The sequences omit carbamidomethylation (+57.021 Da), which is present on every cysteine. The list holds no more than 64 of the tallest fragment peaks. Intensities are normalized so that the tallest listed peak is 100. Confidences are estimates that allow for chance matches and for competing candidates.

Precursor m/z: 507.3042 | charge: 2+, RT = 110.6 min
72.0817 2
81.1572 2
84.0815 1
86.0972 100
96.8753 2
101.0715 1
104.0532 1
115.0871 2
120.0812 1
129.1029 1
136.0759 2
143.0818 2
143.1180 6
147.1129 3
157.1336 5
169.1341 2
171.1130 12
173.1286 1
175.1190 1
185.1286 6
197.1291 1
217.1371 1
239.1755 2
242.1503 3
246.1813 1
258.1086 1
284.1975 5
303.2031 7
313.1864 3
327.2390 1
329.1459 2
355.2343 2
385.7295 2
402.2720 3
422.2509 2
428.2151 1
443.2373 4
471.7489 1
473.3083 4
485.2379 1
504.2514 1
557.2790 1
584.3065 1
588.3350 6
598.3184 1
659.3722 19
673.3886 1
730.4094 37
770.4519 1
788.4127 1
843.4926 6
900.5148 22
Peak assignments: imm V = 72.0817 | imm K-NH3 = 84.0815 | imm L/I = 86.0972 | int(AA-CO) = 115.0871 | y1-H2O = 129.1029 | int(AA) = 143.0818 | a2 = 143.1180 | y1 = 147.1129 | int(IA-CO) = 157.1336 | b2 = 171.1130 | int(IA) = 185.1286 | int(GIA) = 242.1503 | y2 = 246.1813 | int(AAD) = 258.1086 | b3 = 284.1975 | y3 = 303.2031 | int(GIAA) = 313.1864 | a4 = 327.2390 | int(AADA) = 329.1459 | b4 = 355.2343 | y4 = 402.2720 | y9(2+) = 422.2509 | y5 = 473.3083 | y6 = 588.3350 | y7 = 659.3722 | y8 = 730.4094 | y9 = 843.4926 | y10 = 900.5148
Candidate: IGIAADAVGVK (confident, 99%)
Mods: none
Error: +2.1 ppm
Cleavages seen: 10 of 10
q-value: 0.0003
Neutral mass: 1012.594 Da

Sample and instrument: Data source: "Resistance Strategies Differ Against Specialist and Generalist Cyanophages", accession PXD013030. Sample details: organism: Synechococcus; treatment: cyanophage infection. Peptides were generated by digestion with trypsin. Instrument: Q Exactive; fragmentation: HCD.